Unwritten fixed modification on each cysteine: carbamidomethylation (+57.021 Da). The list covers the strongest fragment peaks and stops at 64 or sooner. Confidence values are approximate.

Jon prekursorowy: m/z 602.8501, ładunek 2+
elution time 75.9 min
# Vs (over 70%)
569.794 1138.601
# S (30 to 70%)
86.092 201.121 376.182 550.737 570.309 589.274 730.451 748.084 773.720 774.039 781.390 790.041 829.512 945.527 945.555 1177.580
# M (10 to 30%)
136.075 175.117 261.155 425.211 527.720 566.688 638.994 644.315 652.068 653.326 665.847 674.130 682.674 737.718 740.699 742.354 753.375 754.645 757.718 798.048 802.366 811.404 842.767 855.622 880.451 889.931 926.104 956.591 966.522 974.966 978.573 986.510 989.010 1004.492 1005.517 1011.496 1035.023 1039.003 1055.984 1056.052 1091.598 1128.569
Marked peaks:
y6 730.451
b3 376.182
y7 829.512
b2 261.155
y1 175.117
y9 1091.598
Leading candidate: IFDVLTDIIR
Conf.: probable
PTMs: none
Chemical formula: C56H93N13O16
Calculated mass: 1203.6863 Da
Mass error: -0.6 ppm
Intensity explained: 13%
Backbone bonds with an ion: 5 of 9
Order taken from the database: L5-I9

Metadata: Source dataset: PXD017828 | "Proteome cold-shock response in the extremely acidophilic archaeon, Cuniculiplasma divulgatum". The sample was sourced from Cuniculiplasma divulgatum. The peptides come from proteins digested with trypsin.